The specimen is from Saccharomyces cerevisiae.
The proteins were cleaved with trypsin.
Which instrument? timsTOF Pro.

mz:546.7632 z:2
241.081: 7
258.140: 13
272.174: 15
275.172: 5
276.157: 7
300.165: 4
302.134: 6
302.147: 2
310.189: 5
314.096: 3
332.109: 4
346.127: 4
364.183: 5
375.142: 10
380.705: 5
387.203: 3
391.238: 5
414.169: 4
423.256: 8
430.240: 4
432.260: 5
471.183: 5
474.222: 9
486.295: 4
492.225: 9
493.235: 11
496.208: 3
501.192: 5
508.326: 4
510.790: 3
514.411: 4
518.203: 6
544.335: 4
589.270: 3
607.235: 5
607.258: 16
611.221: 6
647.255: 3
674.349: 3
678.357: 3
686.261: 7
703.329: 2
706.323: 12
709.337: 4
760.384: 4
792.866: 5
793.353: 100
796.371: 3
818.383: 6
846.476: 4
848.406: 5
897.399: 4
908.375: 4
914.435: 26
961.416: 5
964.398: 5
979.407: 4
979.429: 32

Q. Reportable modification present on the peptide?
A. None.

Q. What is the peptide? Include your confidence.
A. {"IWSVDSEEK": "almost certain, 99%"}

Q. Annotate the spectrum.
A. 276.157 -> y2, 492.225 -> y4, 607.258 -> y5, 706.323 -> y6, 793.353 -> y7, 979.429 -> y8, 300.165 -> b2, 387.203 -> b3, 258.140 -> y2-H2O, 474.222 -> y4-H2O, 961.416 -> y8-H2O, 272.174 -> a2, 302.134 -> SVD internal, 314.096 -> DSE-H2O internal, 332.109 -> DSE internal